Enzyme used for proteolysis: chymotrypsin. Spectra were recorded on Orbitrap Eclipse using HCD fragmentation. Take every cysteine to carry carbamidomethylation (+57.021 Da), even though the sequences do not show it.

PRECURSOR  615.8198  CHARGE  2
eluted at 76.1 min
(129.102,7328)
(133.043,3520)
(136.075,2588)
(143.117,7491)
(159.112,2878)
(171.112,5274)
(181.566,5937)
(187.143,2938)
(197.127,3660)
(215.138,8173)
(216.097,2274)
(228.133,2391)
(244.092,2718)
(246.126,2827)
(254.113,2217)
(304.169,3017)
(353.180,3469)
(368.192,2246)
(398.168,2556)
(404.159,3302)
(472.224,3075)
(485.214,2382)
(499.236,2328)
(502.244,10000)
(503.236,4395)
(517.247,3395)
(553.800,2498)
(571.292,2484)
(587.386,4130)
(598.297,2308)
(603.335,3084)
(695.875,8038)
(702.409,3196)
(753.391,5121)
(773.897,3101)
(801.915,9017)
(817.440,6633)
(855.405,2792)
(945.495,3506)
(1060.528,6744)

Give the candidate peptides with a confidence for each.
- GLDQDDLRVSL - high, 99%

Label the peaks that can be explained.
* 143.117 = a2
* 1060.528 = y9
* 817.440 = y7
* 171.112 = b2
* 587.386 = y5
* 945.495 = y8
* 702.409 = y6

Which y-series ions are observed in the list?
y5, y6, y7, y8 and y9.

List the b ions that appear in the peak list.
b2.

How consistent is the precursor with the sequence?
The theoretical m/z is 615.8199, which gives an error of -0.1 ppm.